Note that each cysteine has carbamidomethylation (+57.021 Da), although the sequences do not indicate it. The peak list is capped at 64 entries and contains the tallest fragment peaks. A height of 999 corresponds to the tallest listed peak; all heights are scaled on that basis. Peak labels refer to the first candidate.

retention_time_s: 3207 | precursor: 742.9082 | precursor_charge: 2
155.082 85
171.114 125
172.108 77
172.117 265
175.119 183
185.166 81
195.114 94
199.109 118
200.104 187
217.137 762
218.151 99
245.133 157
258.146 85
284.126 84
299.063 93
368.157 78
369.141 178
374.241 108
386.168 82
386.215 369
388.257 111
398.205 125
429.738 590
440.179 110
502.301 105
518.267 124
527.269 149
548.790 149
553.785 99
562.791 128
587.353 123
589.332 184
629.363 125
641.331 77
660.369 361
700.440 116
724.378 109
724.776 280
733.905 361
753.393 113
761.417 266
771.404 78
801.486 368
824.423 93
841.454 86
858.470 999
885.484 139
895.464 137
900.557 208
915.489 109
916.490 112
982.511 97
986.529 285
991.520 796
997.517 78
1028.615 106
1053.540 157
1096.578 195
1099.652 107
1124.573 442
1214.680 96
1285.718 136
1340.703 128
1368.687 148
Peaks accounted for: 388.26 is y3, 587.35 is y5, 700.44 is y6, 801.49 is y7, 900.56 is y8, 1028.62 is y9, 1099.65 is y10, 1214.68 is y11, 1285.72 is y12, 200.10 is b2, 386.17 is b4, 258.15 is y2-NH3, 368.16 is b4-H2O, 369.14 is b4-NH3, 440.18 is b5-NH3, 172.11 is a2, 733.91 is parent-H2O 2+
Best candidate: QAADAQVTIAQLQK
How sure: 0.99
Competing matches: none in contention
Mods: none
Explained intensity: 21%
Bond coverage: 9 of 13
Protein: Uncharacterized protein (CHLRE_17g707900v5, A8IR98)
Location: 127-140
Protein's organism: Chlamydomonas reinhardtii
Residues the ladder does not order: Q1-A2, A10-Q11, L12-K14

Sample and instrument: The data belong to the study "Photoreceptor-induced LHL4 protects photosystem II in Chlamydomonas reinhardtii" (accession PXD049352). Taxon: Chlamydomonas reinhardtii. Digested with trypsin. The peptides were measured on Orbitrap Exploris 480.